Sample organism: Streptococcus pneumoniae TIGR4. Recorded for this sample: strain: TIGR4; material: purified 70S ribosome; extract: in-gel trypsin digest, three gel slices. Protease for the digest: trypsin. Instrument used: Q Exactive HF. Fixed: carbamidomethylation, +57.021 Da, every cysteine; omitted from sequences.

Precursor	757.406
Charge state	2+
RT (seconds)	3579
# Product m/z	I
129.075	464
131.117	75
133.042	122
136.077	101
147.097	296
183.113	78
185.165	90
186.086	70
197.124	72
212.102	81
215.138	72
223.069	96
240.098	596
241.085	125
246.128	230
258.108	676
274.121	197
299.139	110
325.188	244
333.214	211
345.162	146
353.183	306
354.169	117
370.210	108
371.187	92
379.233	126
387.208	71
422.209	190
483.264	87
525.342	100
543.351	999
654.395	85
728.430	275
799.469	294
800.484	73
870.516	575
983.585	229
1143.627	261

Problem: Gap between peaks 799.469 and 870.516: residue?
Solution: Taking the difference yields 71.047, in agreement with alanine (A), residue mass 71.037.

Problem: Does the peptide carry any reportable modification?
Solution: Nope.

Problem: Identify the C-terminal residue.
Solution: Residue: lysine (K).

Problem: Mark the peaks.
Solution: 133.042 imm. C(cam), 186.086 internal GQ, 240.098 b2-H2O, 241.085 b2-NH3, 246.128 internal IC-CO, 258.108 b2, 274.121 internal IC, 333.214 y3, 345.162 internal CIA, 353.183 b3-H2O, 354.169 b3-NH3, 371.187 b3, 387.208 internal ICI, 525.342 y5-H2O, 543.351 y5, 728.430 y7, 799.469 y8, 870.516 y9, 983.585 y10, 1143.627 y11

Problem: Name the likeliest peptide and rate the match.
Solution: EQICIAAGQPLSVK (high, 99%)

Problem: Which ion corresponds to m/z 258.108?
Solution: The peak at m/z 258.108 is the ion b2, which here means the first 2 residues (EQ), charge 1+.

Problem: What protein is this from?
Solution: Biotin carboxylase (accC, A0A0H2UNK1), residues 312 to 325.

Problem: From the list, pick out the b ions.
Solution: b2 and b3.

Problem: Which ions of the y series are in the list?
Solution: y3, y5, y7, y8, y9, y10 and y11.